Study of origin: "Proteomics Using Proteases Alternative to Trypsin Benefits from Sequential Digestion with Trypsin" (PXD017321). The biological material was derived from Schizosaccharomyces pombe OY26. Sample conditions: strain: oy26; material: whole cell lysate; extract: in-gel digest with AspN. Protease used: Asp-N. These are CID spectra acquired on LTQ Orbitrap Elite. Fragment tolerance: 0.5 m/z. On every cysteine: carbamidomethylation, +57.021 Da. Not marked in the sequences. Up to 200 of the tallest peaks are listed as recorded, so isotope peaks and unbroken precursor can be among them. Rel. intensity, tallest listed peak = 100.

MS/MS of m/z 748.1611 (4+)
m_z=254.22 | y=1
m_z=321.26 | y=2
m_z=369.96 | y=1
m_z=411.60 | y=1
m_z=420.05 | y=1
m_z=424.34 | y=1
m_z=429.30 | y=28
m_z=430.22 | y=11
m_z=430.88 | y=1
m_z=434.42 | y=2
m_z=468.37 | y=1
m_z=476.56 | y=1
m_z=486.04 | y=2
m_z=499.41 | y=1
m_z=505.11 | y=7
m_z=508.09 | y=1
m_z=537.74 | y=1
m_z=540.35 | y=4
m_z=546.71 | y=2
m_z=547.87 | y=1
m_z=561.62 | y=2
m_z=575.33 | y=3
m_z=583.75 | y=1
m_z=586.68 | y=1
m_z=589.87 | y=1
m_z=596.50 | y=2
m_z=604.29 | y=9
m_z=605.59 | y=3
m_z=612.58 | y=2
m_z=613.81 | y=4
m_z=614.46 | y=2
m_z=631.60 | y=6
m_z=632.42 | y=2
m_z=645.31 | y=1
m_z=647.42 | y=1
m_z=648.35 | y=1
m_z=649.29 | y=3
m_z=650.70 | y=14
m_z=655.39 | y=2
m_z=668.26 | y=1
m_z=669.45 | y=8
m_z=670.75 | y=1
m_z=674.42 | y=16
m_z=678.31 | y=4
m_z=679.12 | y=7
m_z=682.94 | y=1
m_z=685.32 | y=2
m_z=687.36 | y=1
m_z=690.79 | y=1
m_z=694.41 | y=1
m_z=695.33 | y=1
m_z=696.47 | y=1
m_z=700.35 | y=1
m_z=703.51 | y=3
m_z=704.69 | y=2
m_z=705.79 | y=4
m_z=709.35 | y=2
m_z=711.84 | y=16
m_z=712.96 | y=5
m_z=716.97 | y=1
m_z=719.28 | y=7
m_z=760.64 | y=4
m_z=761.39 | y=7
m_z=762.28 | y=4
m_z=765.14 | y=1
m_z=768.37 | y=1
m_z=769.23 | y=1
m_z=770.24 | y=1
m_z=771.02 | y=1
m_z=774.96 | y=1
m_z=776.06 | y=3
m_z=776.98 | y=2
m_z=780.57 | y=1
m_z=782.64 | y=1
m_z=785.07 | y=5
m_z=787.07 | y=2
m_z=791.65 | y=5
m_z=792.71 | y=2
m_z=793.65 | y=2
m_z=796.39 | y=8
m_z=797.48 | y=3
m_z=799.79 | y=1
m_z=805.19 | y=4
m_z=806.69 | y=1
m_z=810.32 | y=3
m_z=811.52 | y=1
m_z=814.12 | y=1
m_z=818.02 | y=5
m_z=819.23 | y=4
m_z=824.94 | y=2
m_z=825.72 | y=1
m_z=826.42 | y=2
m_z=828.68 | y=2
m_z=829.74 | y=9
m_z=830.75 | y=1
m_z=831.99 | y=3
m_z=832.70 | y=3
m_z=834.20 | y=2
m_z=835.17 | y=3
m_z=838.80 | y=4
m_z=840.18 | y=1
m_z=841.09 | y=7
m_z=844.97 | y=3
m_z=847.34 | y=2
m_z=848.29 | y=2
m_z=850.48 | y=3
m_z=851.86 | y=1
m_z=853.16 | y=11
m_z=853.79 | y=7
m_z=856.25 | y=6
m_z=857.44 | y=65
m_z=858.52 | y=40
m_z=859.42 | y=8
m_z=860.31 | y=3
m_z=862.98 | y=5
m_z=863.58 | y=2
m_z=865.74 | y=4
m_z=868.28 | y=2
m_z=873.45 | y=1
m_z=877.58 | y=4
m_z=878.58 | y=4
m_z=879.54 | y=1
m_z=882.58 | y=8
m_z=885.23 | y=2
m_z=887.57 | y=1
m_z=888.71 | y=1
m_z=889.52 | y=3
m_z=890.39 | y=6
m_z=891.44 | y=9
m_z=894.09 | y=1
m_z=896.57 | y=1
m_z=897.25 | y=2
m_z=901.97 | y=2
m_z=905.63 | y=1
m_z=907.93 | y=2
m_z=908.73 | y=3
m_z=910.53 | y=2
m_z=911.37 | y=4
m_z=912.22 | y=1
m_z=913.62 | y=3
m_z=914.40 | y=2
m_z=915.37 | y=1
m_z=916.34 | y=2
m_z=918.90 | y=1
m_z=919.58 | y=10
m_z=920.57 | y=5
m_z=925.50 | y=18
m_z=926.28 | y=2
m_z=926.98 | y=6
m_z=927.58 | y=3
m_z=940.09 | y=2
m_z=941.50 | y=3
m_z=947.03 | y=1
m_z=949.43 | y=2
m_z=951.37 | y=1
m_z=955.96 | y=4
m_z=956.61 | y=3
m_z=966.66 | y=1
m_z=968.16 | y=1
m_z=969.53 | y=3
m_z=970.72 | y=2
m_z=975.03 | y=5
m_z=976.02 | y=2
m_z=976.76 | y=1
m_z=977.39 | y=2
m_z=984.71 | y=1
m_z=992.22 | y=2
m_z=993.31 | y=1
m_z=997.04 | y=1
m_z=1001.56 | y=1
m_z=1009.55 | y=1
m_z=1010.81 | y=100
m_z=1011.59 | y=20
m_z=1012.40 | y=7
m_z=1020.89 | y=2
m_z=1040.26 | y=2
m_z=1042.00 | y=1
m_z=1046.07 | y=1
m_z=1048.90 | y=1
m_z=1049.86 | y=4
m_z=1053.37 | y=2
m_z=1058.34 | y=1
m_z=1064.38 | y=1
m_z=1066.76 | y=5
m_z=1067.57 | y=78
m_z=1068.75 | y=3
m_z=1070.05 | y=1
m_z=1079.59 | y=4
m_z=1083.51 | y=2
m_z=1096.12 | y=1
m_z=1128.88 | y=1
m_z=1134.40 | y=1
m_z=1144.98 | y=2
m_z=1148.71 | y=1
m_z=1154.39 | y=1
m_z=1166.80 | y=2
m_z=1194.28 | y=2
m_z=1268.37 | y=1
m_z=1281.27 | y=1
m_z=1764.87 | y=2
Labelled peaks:
m/z 321.26: y3
m/z 604.29: y6
m/z 703.51: y7
m/z 857.44: y9
m/z 429.30: y9++
m/z 791.65: y16++
m/z 955.96: y19++
m/z 649.29: b6
m/z 1079.59: b12
m/z 761.39: b16++
m/z 818.02: b17++
m/z 882.58: b18++
m/z 975.03: b20++
m/z 650.70: b20+++
m/z 1010.81: b21++
m/z 711.84: b22+++
m/z 853.16: b27+++
m/z 919.58: b29+++
m/z 669.45: y14-H2O++
m/z 674.42: y21-H2O+++ or b21+++
m/z 704.69: y7 isotope
m/z 858.52: y9 isotope
Possible identities: {"(+26.02)-DALSHVSTGGGASLELLEGKALPGVVALSSK": 0.55}